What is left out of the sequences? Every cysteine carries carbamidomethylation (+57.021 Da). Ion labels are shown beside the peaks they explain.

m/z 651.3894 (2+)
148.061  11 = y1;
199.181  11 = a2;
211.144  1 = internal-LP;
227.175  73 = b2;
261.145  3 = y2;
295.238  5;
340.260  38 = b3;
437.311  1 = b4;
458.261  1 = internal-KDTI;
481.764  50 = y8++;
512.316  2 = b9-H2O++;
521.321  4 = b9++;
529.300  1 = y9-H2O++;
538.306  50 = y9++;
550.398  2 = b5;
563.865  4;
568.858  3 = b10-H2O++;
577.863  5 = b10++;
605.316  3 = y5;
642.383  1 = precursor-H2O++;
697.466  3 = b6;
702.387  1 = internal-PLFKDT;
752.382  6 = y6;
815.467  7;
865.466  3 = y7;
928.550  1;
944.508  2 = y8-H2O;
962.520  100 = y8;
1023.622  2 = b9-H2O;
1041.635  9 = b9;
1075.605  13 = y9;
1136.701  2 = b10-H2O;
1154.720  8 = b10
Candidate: LLLPLFKDTIE [0.99]
Mods: none
Theoretical neutral mass: 1300.7642 Da
Error: +0.0 ppm
Backbone bonds with an ion: 7 of 10
Neutral mass: 1300.764 Da
Residues the ladder does not order: K7-T9

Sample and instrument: The sample: run type: standard. Acquired with HCD fragmentation. Sample: chemically synthesised peptides.